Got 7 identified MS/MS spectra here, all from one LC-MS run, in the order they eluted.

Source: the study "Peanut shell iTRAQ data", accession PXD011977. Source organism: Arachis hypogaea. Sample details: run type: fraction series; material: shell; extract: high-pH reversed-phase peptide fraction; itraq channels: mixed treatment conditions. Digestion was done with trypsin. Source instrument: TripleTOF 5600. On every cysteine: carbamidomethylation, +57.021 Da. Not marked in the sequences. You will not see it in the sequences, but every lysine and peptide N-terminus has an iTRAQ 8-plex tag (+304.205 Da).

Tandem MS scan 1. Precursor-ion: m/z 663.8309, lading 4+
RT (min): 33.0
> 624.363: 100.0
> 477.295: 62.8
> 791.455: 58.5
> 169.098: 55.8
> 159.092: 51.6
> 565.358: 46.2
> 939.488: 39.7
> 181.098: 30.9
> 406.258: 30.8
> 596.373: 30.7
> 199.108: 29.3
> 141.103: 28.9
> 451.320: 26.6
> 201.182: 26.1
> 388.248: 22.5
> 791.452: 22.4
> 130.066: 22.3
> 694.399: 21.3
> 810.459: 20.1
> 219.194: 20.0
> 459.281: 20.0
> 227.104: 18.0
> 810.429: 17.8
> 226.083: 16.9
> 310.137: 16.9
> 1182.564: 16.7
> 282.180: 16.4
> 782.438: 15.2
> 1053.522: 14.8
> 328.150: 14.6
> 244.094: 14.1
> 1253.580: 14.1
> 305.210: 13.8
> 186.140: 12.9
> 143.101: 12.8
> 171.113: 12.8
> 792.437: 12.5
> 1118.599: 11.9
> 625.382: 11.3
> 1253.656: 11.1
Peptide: TAFWENEAPALPTEPENK [0.99]
PTMs: only the fixed ones
Calculated mass: 2651.3693 Da
Identified fragments:
> 624.363: 100.0 [b3]
> 477.295: 62.8 [b2]
> 791.455: 58.5 [y4]
> 169.098: 55.8 [int. AP]
> 159.092: 51.6 [imm W]
> 565.358: 46.2 [y2]
> 939.488: 39.7 [b5]
> 181.098: 30.9 [int. PT-H2O]
> 406.258: 30.8 [b1]
> 596.373: 30.7 [a3]
> 199.108: 29.3 [int. PT]
> 141.103: 28.9 [int. AP-CO]
> 451.320: 26.6 [y1]
> 201.182: 26.1 [?]
> 388.248: 22.5 [?]
> 791.452: 22.4 [?]
> 130.066: 22.3 [?]
> 694.399: 21.3 [y3]
> 810.459: 20.1 [?]
> 219.194: 20.0 [?]
> 459.281: 20.0 [b2-H2O]
> 227.104: 18.0 [int. EP]
> 810.429: 17.8 [?]
> 226.083: 16.9 [int. EN-H2O]
> 310.137: 16.9 [int. PTE-H2O]
> 1182.564: 16.7 [b7]
> 282.180: 16.4 [int. PAL]
> 782.438: 15.2 [?]
> 1053.522: 14.8 [b6]
> 328.150: 14.6 [int. PTE]
> 244.094: 14.1 [int. EN]
> 1253.580: 14.1 [b8]
> 305.210: 13.8 [intact tag]
> 186.140: 12.9 [?]
> 143.101: 12.8 [?]
> 171.113: 12.8 [int. PT-CO]
> 792.437: 12.5 [b4-H2O]
> 1118.599: 11.9 [y7]
> 625.382: 11.3 [?]
> 1253.656: 11.1 [?]

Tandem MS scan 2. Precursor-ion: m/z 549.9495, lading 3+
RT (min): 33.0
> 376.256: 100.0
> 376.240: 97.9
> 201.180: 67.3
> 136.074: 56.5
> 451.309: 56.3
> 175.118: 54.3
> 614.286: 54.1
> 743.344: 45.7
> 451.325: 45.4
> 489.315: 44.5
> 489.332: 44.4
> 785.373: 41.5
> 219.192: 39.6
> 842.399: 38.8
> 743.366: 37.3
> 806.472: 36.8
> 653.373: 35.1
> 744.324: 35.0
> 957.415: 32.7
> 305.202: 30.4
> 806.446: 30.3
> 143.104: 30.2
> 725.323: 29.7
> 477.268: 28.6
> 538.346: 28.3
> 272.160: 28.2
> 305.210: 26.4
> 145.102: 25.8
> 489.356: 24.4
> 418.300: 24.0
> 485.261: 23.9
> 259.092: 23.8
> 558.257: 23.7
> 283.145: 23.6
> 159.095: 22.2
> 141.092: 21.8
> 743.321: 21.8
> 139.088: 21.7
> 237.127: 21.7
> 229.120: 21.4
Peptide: ALTTDVEEFYR [0.99]
PTMs: only the fixed ones
Calculated mass: 1646.8459 Da
Identified fragments:
> 376.256: 100.0 [b1]
> 376.240: 97.9 [?]
> 201.180: 67.3 [?]
> 136.074: 56.5 [imm Y]
> 451.309: 56.3 [?]
> 175.118: 54.3 [y1]
> 614.286: 54.1 [y4]
> 743.344: 45.7 [y5]
> 451.325: 45.4 [?]
> 489.315: 44.5 [?]
> 489.332: 44.4 [b2]
> 785.373: 41.5 [?]
> 219.192: 39.6 [?]
> 842.399: 38.8 [y6]
> 743.366: 37.3 [?]
> 806.472: 36.8 [?]
> 653.373: 35.1 [?]
> 744.324: 35.0 [?]
> 957.415: 32.7 [y7]
> 305.202: 30.4 [?]
> 806.446: 30.3 [b5]
> 143.104: 30.2 [?]
> 725.323: 29.7 [y5-H2O]
> 477.268: 28.6 [?]
> 538.346: 28.3 [?]
> 272.160: 28.2 [?]
> 305.210: 26.4 [intact tag]
> 145.102: 25.8 [?]
> 489.356: 24.4 [?]
> 418.300: 24.0 [?]
> 485.261: 23.9 [y3]
> 259.092: 23.8 [?]
> 558.257: 23.7 [?]
> 283.145: 23.6 [?]
> 159.095: 22.2 [?]
> 141.092: 21.8 [?]
> 743.321: 21.8 [?]
> 139.088: 21.7 [?]
> 237.127: 21.7 [?]
> 229.120: 21.4 [?]

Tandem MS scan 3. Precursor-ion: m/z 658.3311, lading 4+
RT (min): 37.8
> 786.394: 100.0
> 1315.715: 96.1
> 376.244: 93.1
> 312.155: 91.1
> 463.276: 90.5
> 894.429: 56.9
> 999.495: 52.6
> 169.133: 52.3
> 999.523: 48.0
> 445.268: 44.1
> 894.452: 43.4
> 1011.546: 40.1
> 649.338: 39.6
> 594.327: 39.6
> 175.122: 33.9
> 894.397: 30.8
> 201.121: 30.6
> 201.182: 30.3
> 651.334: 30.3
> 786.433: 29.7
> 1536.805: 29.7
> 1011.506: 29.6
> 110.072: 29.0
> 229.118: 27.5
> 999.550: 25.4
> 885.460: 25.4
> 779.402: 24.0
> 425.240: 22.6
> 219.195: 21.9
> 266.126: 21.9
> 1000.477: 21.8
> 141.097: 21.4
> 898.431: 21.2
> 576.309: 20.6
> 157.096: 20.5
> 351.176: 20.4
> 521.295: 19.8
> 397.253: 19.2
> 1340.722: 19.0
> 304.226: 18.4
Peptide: ASMGQDLSPVDLINVHQFAQR [0.99]
PTMs: only the fixed ones
Calculated mass: 2629.3589 Da
Identified fragments:
> 786.394: 100.0 [y6]
> 1315.715: 96.1 [?]
> 376.244: 93.1 [b1]
> 312.155: 91.1 [int. PVD]
> 463.276: 90.5 [b2]
> 894.429: 56.9 [b6]
> 999.495: 52.6 [?]
> 169.133: 52.3 [?]
> 999.523: 48.0 [y8]
> 445.268: 44.1 [b2-H2O]
> 894.452: 43.4 [?]
> 1011.546: 40.1 [?]
> 649.338: 39.6 [y5]
> 594.327: 39.6 [b3]
> 175.122: 33.9 [y1]
> 894.397: 30.8 [?]
> 201.121: 30.6 [int. LS]
> 201.182: 30.3 [?]
> 651.334: 30.3 [b4]
> 786.433: 29.7 [?]
> 1536.805: 29.7 [y13]
> 1011.506: 29.6 [?]
> 110.072: 29.0 [imm H]
> 229.118: 27.5 [int. DL]
> 999.550: 25.4 [?]
> 885.460: 25.4 [y7]
> 779.402: 24.0 [b5]
> 425.240: 22.6 [int. PVDL]
> 219.195: 21.9 [?]
> 266.126: 21.9 [int. HQ]
> 1000.477: 21.8 [?]
> 141.097: 21.4 [?]
> 898.431: 21.2 [?]
> 576.309: 20.6 [b3-H2O]
> 157.096: 20.5 [?]
> 351.176: 20.4 [int. NVH]
> 521.295: 19.8 [y4]
> 397.253: 19.2 [?]
> 1340.722: 19.0 [y11]
> 304.226: 18.4 [?]

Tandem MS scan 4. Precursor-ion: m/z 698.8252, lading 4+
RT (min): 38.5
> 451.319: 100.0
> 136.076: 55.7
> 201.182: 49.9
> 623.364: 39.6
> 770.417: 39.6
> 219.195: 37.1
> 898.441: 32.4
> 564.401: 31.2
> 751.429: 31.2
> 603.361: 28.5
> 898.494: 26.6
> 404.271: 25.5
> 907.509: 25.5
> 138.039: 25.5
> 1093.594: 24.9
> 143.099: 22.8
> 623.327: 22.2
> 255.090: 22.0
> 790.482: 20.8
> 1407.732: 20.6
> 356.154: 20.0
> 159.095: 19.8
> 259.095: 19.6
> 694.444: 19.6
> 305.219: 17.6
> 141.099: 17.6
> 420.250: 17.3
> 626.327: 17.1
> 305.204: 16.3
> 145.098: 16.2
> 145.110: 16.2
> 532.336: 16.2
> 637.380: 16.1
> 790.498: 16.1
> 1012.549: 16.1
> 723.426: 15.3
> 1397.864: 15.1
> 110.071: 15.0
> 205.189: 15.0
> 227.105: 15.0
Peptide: NFGFQLYM(ox)SDPSGNYGGWK [0.90]
PTMs: oxidation on M8
Calculated mass: 2791.3526 Da
Identified fragments:
> 451.319: 100.0 [y1]
> 136.076: 55.7 [imm Y]
> 201.182: 49.9 [?]
> 623.364: 39.6 [?]
> 770.417: 39.6 [b4]
> 219.195: 37.1 [?]
> 898.441: 32.4 [?]
> 564.401: 31.2 [?]
> 751.429: 31.2 [y4]
> 603.361: 28.5 [?]
> 898.494: 26.6 [b5]
> 404.271: 25.5 [?]
> 907.509: 25.5 [?]
> 138.039: 25.5 [?]
> 1093.594: 24.9 [?]
> 143.099: 22.8 [?]
> 623.327: 22.2 [b3]
> 255.090: 22.0 [?]
> 790.482: 20.8 [?]
> 1407.732: 20.6 [?]
> 356.154: 20.0 [int. PSGN]
> 159.095: 19.8 [?]
> 259.095: 19.6 [?]
> 694.444: 19.6 [y3]
> 305.219: 17.6 [?]
> 141.099: 17.6 [?]
> 420.250: 17.3 [?]
> 626.327: 17.1 [y9-H2O^2+]
> 305.204: 16.3 [?]
> 145.098: 16.2 [?]
> 145.110: 16.2 [?]
> 532.336: 16.2 [?]
> 637.380: 16.1 [y2]
> 790.498: 16.1 [?]
> 1012.549: 16.1 [?]
> 723.426: 15.3 [?]
> 1397.864: 15.1 [?]
> 110.071: 15.0 [?]
> 205.189: 15.0 [?]
> 227.105: 15.0 [?]

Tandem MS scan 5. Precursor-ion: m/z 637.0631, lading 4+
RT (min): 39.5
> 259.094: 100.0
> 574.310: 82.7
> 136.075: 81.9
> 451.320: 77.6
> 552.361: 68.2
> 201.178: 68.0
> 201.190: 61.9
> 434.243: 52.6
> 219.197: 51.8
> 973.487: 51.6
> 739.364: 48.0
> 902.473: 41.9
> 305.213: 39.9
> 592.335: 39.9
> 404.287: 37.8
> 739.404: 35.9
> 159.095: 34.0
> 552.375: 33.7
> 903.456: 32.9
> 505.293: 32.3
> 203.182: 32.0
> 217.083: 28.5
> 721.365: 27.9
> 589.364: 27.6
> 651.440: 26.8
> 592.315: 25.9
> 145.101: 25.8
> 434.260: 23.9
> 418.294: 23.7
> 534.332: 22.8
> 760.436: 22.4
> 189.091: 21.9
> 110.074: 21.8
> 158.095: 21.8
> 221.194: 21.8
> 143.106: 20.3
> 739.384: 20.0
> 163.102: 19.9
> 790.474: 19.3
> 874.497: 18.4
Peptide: EASFYAASESGFDDLVTK [0.99]
PTMs: only the fixed ones
Calculated mass: 2544.2845 Da
Identified fragments:
> 259.094: 100.0 [?]
> 574.310: 82.7 [b3-H2O]
> 136.075: 81.9 [imm Y]
> 451.320: 77.6 [y1]
> 552.361: 68.2 [y2]
> 201.178: 68.0 [?]
> 201.190: 61.9 [?]
> 434.243: 52.6 [?]
> 219.197: 51.8 [?]
> 973.487: 51.6 [b6]
> 739.364: 48.0 [?]
> 902.473: 41.9 [b5]
> 305.213: 39.9 [intact tag]
> 592.335: 39.9 [?]
> 404.287: 37.8 [?]
> 739.404: 35.9 [?]
> 159.095: 34.0 [?]
> 552.375: 33.7 [?]
> 903.456: 32.9 [?]
> 505.293: 32.3 [b2]
> 203.182: 32.0 [?]
> 217.083: 28.5 [?]
> 721.365: 27.9 [b4-H2O]
> 589.364: 27.6 [?]
> 651.440: 26.8 [y3]
> 592.315: 25.9 [b3]
> 145.101: 25.8 [?]
> 434.260: 23.9 [b1]
> 418.294: 23.7 [?]
> 534.332: 22.8 [?]
> 760.436: 22.4 [?]
> 189.091: 21.9 [?]
> 110.074: 21.8 [?]
> 158.095: 21.8 [?]
> 221.194: 21.8 [?]
> 143.106: 20.3 [?]
> 739.384: 20.0 [b4]
> 163.102: 19.9 [?]
> 790.474: 19.3 [?]
> 874.497: 18.4 [?]

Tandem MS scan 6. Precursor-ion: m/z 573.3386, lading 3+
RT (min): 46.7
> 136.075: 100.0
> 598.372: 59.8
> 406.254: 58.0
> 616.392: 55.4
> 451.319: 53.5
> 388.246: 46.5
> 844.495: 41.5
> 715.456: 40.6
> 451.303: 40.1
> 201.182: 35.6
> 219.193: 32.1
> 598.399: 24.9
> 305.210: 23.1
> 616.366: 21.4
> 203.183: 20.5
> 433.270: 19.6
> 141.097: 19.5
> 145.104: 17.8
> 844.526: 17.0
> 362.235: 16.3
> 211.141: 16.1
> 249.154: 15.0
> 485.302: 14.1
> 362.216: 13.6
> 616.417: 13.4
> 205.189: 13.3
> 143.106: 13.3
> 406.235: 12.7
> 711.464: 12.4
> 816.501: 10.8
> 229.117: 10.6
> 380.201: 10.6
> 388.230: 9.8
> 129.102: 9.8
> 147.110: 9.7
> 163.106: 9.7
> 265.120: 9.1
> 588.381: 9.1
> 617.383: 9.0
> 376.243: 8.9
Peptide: TPLVEYLFK [0.99]
PTMs: only the fixed ones
Calculated mass: 1717.0276 Da
Identified fragments:
> 136.075: 100.0 [imm Y]
> 598.372: 59.8 [?]
> 406.254: 58.0 [b1]
> 616.392: 55.4 [b3]
> 451.319: 53.5 [y1]
> 388.246: 46.5 [?]
> 844.495: 41.5 [b5]
> 715.456: 40.6 [b4]
> 451.303: 40.1 [?]
> 201.182: 35.6 [?]
> 219.193: 32.1 [?]
> 598.399: 24.9 [y2]
> 305.210: 23.1 [intact tag]
> 616.366: 21.4 [?]
> 203.183: 20.5 [?]
> 433.270: 19.6 [?]
> 141.097: 19.5 [?]
> 145.104: 17.8 [?]
> 844.526: 17.0 [?]
> 362.235: 16.3 [?]
> 211.141: 16.1 [int. PL]
> 249.154: 15.0 [?]
> 485.302: 14.1 [b2-H2O]
> 362.216: 13.6 [?]
> 616.417: 13.4 [?]
> 205.189: 13.3 [?]
> 143.106: 13.3 [?]
> 406.235: 12.7 [?]
> 711.464: 12.4 [y3]
> 816.501: 10.8 [a5]
> 229.117: 10.6 [int. VE]
> 380.201: 10.6 [?]
> 388.230: 9.8 [?]
> 129.102: 9.8 [?]
> 147.110: 9.7 [?]
> 163.106: 9.7 [?]
> 265.120: 9.1 [?]
> 588.381: 9.1 [a3]
> 617.383: 9.0 [?]
> 376.243: 8.9 [?]

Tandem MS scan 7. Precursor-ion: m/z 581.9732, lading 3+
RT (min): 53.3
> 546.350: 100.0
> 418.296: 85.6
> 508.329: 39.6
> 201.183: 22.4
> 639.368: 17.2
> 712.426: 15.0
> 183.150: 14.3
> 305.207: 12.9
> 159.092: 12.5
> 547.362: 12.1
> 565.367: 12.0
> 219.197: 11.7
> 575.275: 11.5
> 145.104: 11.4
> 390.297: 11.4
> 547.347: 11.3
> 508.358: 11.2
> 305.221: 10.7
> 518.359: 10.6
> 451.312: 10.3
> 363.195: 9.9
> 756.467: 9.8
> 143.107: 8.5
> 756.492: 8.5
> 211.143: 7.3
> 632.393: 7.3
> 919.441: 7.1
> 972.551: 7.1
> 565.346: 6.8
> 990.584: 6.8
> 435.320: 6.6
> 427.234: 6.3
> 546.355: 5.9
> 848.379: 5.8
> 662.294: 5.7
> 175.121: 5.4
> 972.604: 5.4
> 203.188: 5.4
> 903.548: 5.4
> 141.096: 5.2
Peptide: IFFIAWSPDTSR [0.99]
PTMs: only the fixed ones
Calculated mass: 1742.9299 Da
Identified fragments:
> 546.350: 100.0 [?]
> 418.296: 85.6 [b1]
> 508.329: 39.6 [?]
> 201.183: 22.4 [?]
> 639.368: 17.2 [?]
> 712.426: 15.0 [b3]
> 183.150: 14.3 [?]
> 305.207: 12.9 [intact tag]
> 159.092: 12.5 [imm W]
> 547.362: 12.1 [b2-H2O]
> 565.367: 12.0 [b2]
> 219.197: 11.7 [?]
> 575.275: 11.5 [y5]
> 145.104: 11.4 [?]
> 390.297: 11.4 [a1]
> 547.347: 11.3 [?]
> 508.358: 11.2 [?]
> 305.221: 10.7 [?]
> 518.359: 10.6 [?]
> 451.312: 10.3 [?]
> 363.195: 9.9 [y3]
> 756.467: 9.8 [?]
> 143.107: 8.5 [?]
> 756.492: 8.5 [?]
> 211.143: 7.3 [?]
> 632.393: 7.3 [?]
> 919.441: 7.1 [y8]
> 972.551: 7.1 [?]
> 565.346: 6.8 [?]
> 990.584: 6.8 [?]
> 435.320: 6.6 [?]
> 427.234: 6.3 [?]
> 546.355: 5.9 [?]
> 848.379: 5.8 [y7]
> 662.294: 5.7 [y6]
> 175.121: 5.4 [y1]
> 972.604: 5.4 [?]
> 203.188: 5.4 [?]
> 903.548: 5.4 [?]
> 141.096: 5.2 [?]
Probable co-eluting peptide: LQPLFSLMGK [z=3] - y1 (451.312), y2 (508.329), b2 (546.350), y3 (639.368), b4 (756.492), b5 (903.548), b6 (990.584)